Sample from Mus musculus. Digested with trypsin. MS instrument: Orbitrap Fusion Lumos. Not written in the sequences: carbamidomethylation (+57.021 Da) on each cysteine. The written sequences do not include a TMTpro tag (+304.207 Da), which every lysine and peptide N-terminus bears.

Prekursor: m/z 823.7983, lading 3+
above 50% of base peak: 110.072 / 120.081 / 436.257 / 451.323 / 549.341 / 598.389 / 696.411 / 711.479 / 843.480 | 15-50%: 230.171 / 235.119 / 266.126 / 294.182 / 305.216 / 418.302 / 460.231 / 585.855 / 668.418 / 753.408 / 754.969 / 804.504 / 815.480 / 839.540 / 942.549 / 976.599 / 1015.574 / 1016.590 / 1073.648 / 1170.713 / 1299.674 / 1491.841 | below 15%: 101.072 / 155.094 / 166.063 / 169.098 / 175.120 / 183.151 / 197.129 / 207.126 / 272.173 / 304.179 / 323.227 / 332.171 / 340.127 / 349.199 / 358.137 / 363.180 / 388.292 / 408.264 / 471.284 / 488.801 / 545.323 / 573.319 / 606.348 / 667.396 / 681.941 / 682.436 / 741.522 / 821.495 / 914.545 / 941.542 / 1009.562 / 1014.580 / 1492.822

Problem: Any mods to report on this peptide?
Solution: No modifications to list.

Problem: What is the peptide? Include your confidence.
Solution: MLFFVQNDPPHQLFK
ID confidence: secure, 99%

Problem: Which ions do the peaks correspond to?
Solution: 696.411 = b3; 110.072 = imm(H); 843.480 = b4; 120.081 = imm(F); 451.323 = y1; 436.257 = b1; 549.341 = b2; 598.389 = y2; 711.479 = y3; 585.855 = y7(2+); 942.549 = b5; 305.216 = intact tag; 235.119 = internal PH; 839.540 = y4; 815.480 = a4; 460.231 = internal PPHQ; 266.126 = internal HQ; 1299.674 = b8; 976.599 = y5; 668.418 = a3; 1073.648 = y6; 408.264 = a1; 363.180 = internal PHQ; 573.319 = internal PPHQL; 101.072 = imm(Q); 488.801 = y5(2+); 207.126 = internal PH-CO; 358.137 = internal QND; 332.171 = internal PPH

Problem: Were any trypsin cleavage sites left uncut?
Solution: Zero missed sites.

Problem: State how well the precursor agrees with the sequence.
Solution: That is an error of +7.9 ppm, since the calculated m/z is 823.7918.

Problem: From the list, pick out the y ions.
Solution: y1, y2, y3, y4, y5, y6 and y7.

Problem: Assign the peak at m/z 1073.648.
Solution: m/z 1073.648 corresponds to y6, i.e. the last 6 residues (PHQLFK), charge 1+.